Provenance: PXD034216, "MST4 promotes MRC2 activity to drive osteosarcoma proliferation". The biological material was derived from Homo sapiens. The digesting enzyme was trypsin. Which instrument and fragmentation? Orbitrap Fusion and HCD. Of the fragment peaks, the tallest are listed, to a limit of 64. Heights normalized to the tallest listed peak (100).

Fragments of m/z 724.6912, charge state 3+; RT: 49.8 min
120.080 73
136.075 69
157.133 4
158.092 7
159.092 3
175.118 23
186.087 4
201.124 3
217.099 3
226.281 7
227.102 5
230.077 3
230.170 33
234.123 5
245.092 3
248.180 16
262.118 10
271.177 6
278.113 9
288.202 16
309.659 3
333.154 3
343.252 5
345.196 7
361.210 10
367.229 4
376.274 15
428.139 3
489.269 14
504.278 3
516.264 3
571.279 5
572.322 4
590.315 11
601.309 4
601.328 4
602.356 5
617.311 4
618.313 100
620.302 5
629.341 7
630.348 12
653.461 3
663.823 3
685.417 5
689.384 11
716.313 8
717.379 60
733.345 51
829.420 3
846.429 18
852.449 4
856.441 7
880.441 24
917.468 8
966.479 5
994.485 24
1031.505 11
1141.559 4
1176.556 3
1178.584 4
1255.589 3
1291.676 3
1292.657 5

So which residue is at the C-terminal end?
Arginine (R)

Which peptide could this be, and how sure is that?
(+229.16)-MQEVYNFNAINN(+0.98)SEIR
Estimated probability: 95%

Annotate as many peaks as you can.
120.080 immonium F | 136.075 immonium Y | 158.092 y1-NH3 | 175.118 y1 | 186.087 internal-NA | 230.077 internal-NN(+0.98) | 230.170 intact tag | 234.123 internal-NF-CO | 262.118 internal-NF | 271.177 y2-NH3 | 278.113 internal-YN | 288.202 y2 | 333.154 internal-FNA | 361.210 b1 | 489.269 b2 | 504.278 y4 | 516.264 y9^2 | 590.315 a3 | 618.313 b3 | 689.384 a4 | 716.313 y6-NH3 | 717.379 b4 | 733.345 y6 | 846.429 y7 | 852.449 a5 | 880.441 b5 | 917.468 y8 | 994.485 b6 | 1031.505 y9 | 1141.559 b7 | 1178.584 y10 | 1255.589 b8

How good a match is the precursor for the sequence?
-0.1 ppm, based on a calculated m/z of 724.6913.

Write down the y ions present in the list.
y1, y2, y4, y6, y7, y8, y9 and y10.

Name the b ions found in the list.
b1, b2, b3, b4, b5, b6, b7 and b8.

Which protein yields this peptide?
Leukotriene A-4 hydrolase (LTA4H, P09960), residues 521 to 536.